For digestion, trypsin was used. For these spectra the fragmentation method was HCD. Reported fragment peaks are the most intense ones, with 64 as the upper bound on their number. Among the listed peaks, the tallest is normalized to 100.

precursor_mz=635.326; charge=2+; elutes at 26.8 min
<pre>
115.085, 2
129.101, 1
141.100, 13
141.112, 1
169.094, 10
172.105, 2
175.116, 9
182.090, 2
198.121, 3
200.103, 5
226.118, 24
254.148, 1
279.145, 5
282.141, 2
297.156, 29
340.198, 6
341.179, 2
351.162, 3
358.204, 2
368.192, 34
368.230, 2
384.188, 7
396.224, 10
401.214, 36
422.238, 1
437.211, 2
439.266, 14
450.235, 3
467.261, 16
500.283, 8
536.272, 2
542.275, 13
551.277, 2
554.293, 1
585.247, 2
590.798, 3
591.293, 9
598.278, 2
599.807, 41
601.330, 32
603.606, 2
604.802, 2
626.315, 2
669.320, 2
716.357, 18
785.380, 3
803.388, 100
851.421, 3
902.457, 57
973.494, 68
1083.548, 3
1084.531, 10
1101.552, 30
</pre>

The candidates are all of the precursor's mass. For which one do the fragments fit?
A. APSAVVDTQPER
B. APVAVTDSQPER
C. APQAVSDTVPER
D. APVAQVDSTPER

C, that is, APQAVSDTVPER.

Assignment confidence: very strong
Annotation: 141.100 (a_2) | 169.094 (b_2) | 175.116 (y_1) | 200.103 (QA internal) | 226.118 (PQ internal) | 279.145 (b_3-H2O) | 297.156 (b_3) | 340.198 (a_4) | 351.162 (b_4-NH3) | 368.192 (b_4) | 384.188 (y_3-NH3) | 396.224 (PQAV internal) | 401.214 (y_3) | 439.266 (a_5) | 450.235 (b_5-NH3) | 467.261 (b_5) | 500.283 (y_4) | 542.275 (y_10-H2O^2) | 551.277 (y_10^2) | 554.293 (b_6) | 590.798 (y_11-H2O^2) | 591.293 (y_11-NH3^2) | 598.278 (PQAVSD internal) | 599.807 (y_11^2) | 601.330 (y_5) | 626.315 (prec-H2O^2) | 669.320 (b_7) | 716.357 (y_6) | 785.380 (y_7-H2O) | 803.388 (y_7) | 851.421 (b_9-H2O) | 902.457 (y_8) | 973.494 (y_9) | 1083.548 (y_10-H2O) | 1084.531 (y_10-NH3) | 1101.552 (y_10)